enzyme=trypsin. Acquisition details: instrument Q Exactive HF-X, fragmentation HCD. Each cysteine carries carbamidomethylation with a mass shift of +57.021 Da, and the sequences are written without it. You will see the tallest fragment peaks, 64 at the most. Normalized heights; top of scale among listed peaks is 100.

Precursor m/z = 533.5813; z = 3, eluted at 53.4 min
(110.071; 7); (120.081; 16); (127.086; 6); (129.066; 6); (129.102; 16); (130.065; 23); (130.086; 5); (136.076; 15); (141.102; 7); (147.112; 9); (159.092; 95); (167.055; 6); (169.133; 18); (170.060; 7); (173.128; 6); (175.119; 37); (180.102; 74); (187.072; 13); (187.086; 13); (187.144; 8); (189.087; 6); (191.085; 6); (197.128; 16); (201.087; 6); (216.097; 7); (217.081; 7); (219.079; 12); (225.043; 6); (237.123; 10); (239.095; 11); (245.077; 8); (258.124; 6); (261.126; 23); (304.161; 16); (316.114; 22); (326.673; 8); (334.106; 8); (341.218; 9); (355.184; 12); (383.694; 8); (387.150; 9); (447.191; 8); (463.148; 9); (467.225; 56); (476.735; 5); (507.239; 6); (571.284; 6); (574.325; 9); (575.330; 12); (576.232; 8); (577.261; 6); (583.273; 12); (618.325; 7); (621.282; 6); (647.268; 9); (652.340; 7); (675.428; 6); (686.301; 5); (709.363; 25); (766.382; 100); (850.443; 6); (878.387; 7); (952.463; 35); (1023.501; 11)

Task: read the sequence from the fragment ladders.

Precursor neutral mass is 1597.722 Da (m/z 533.5813, charge state 3+).

y ladder (C-terminus first), start = water + proton (19.018):
y1 175.119: +156.101 = R
y2 304.161: +129.042 = E
y3 467.225: +163.064 = Y
y ion 709.363: +242.138 = tentatively E + L/I, or K + N, order unknown
y ion 766.382: +57.019 = G
y ion 952.463: +186.081 = W
y ion 1023.501: +71.038 = A
End of the y ladder to MH+: 575.23 = an unassigned stretch

b ions: N-terminus first, starting mass one proton (1.007):
b2 261.126: +260.119 = tentatively L/I + M(+15.99), or P + Y, order unknown
b ion 447.191: +186.065 = tentatively W, or A + D, or E + G, order unknown
b ion 576.232: +129.041 = E
b ion 647.268: +71.036 = A

Reading, N- to C-terminus: [gap 260.119][gap 186.065]EAWG[gap 242.138]YER (unresolved stretches are given as masses).

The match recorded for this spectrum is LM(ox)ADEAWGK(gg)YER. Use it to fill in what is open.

260.119 = LM(ox) (calculated 260.119)
186.065 = AD (calculated 186.064)
242.138 = K(gg) (calculated 242.138)
The whole peptide comes to 1597.719 Da, against 1597.722 measured.

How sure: very strong
Fragment ions:
m/z 136.076: Y immonium
m/z 159.092: W immonium
m/z 175.119: y1
m/z 187.072: internal AD
m/z 191.085: internal M(ox)A-CO
m/z 197.128: b2-CH4SO
m/z 201.087: internal EA
m/z 217.081: internal DE-CO
m/z 219.079: internal M(ox)A
m/z 245.077: internal DE
m/z 258.124: internal AW
m/z 261.126: b2
m/z 304.161: y2
m/z 316.114: internal ADE
m/z 334.106: internal M(ox)AD
m/z 355.184: y4++
m/z 383.694: y5++
m/z 387.150: internal ADEA
m/z 447.191: b4
m/z 463.148: internal M(ox)ADE
m/z 467.225: y3
m/z 476.735: y6++
m/z 576.232: b5
m/z 583.273: b6-CH4SO
m/z 647.268: b6
m/z 709.363: y4
m/z 766.382: y5
m/z 952.463: y6
m/z 1023.501: y7